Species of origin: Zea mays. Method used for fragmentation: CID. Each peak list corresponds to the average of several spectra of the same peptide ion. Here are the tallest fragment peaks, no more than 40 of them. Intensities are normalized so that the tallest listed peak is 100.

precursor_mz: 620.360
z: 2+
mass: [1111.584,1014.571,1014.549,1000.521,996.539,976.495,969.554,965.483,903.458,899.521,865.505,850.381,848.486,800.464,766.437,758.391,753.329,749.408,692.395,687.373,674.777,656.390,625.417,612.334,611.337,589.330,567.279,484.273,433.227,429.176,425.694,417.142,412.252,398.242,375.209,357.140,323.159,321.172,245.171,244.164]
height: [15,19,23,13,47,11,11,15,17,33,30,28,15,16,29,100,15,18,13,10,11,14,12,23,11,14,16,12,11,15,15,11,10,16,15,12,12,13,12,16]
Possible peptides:
1. KPDVLVNVMPK	99%
PTMs: none; Chemical formula: C56H98N14O15S; Theoretical neutral mass: 1238.7057 Da; Explained intensity: 38%
Marked peaks: 244.164 -> y2; 323.159 -> b3-H2O; 375.209 -> y3; 611.337 -> prec-H2O²⁺; 687.373 -> y6; 749.408 -> b7-NH3; 766.437 -> b7; 800.464 -> y7; 848.486 -> b8-NH3; 865.505 -> b8; 899.521 -> y8; 996.539 -> b9; 1014.571 -> y9; 1111.584 -> y10